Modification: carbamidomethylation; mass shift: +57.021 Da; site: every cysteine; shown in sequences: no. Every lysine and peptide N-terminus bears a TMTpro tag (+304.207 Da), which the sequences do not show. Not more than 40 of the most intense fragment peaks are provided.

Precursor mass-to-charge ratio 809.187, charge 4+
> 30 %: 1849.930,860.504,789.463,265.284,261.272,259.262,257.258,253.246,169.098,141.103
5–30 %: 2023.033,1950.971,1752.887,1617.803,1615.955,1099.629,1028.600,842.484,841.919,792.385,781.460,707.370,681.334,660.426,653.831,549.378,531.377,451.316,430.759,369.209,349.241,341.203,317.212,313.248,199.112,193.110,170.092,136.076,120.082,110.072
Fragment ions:
110.07 imm H
120.08 imm F
451.32 y1
531.38 b2
653.83 y8++
660.43 b3
681.33 internal-PAVFEH
781.46 y4
789.46 b4
842.48 b5-H2O
860.50 b5
1028.60 b7
1099.63 b8
1752.89 y12
1849.93 y13
1950.97 y14
Putative peptide: IIEEAPAAIATPAVFEHMEQCAVK [almost certain, 99%]
Mods: only the fixed ones
Elemental formula: C132[13C]14H235N31[15N]4O42S2
Explained intensity: 32%
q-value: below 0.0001
Precursor neutral mass: 3232.719 Da

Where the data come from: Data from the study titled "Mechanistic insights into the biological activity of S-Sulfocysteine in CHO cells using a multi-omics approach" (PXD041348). The sample was sourced from Cricetulus griseus. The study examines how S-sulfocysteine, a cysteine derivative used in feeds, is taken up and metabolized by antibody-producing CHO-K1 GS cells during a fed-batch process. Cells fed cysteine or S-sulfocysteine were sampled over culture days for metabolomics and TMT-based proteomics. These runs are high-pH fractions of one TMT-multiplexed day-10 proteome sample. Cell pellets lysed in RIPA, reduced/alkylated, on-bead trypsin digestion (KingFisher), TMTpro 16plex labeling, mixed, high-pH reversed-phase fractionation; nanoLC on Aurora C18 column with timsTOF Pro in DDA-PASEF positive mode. Recorded for this sample: run type: fraction series; strain: CHO-K1 GS; material: cells; extract: tryptic peptides, high pH reversed-phase fraction; fraction: fraction 3. Digestion was done with trypsin. Acquired on timsTOF Pro.